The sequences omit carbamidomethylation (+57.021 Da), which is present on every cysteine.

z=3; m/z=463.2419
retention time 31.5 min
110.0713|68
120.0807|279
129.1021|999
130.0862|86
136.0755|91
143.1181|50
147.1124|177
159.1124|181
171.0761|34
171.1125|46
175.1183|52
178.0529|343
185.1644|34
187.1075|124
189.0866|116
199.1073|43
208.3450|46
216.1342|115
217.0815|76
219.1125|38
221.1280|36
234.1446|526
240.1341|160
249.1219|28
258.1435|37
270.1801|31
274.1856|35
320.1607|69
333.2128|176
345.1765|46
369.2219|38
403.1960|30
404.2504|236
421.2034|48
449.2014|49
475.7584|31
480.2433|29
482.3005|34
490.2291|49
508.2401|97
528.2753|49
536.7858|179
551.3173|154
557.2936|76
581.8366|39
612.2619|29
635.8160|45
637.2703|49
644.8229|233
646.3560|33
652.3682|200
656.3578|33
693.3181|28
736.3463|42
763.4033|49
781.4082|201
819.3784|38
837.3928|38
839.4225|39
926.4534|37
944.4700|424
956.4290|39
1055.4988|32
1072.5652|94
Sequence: VSEKYETFAVSK [99%]
Modified residues: none; Formula: C63H98N14O21; Theoretical neutral mass: 1386.7031 Da; Precursor error: +0.6 ppm; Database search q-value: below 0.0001; Residues the ladder does not order: none
Annotated peaks:
mz,ion
120.0807,Imm-F
129.1021,y1-H2O
130.0862,y1-NH3
136.0755,Imm-Y
143.1181,int AV-CO
147.1124,y1
159.1124,a2
171.1125,int AV
187.1075,b2
189.0866,int SE-CO
216.1342,y2-H2O
217.0815,int SE
219.1125,int FA
221.1280,int TF-CO
234.1446,y2
240.1341,int EK-H2O
249.1219,int TF
258.1435,int EK
320.1607,int TFA
333.2128,y3
345.1765,int SEK
404.2504,y4
449.2014,int ETFA
508.2401,int SEKY
528.2753,y9-NH3 2+
536.7858,y9 2+
551.3173,y5
635.8160,y11-H2O 2+
644.8229,y11 2+
652.3682,y6
736.3463,b6
763.4033,y7-H2O
781.4082,y7
819.3784,b7-H2O
837.3928,b7
926.4534,y8-H2O
944.4700,y8
1055.4988,b9
1072.5652,y9

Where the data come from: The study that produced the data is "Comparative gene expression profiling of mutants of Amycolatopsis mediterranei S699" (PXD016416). Organism(s): Amycolatopsis mediterranei S699. Sample conditions: material: cells. Peptides were generated by digestion with trypsin. The instrument in this experiment was Q Exactive.